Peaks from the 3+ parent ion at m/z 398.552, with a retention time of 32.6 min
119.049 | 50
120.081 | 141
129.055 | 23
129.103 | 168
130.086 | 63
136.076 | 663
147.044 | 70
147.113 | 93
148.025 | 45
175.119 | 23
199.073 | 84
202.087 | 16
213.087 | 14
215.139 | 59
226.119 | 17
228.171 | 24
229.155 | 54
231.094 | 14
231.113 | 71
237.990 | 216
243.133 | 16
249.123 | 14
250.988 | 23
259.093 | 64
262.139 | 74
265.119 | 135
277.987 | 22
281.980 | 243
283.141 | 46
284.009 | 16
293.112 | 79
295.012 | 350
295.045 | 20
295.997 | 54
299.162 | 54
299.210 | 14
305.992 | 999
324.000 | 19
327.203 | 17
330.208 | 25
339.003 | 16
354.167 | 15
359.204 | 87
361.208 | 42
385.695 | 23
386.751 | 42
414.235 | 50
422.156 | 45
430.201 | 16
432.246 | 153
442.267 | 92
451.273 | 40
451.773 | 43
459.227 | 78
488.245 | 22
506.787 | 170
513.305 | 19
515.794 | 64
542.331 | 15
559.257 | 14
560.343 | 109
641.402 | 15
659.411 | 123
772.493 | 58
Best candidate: YEQ(+0.98)IVKAVDK
Reliability: 0.40
Lower-ranked matches: YEIQ(+0.98)VKAVDK - 0.35
These differ by one swap of neighbours.
Annotated peaks (first sequence): y1-H2O (129.103) | y1-NH3 (130.086) | imm. Y (136.076) | y1 (147.113) | y2 (262.139) | a2 (265.119) | b2 (293.112) | int VKA (299.210) | y6++ (330.208) | y3 (361.208) | y7++ (386.751) | y4-H2O (414.235) | b3 (422.156) | y4 (432.246) | y8-H2O++ (442.267) | y8++ (451.273) | y8++ 13C (451.773) | y9-H2O++ (506.787) | y9++ (515.794) | y5-H2O (542.331) | y5 (560.343) | y6-H2O (641.402) | y6 (659.411) | y7 (772.493)

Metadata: In terms of species, the sample is from Homo sapiens. Acquired with HCD fragmentation.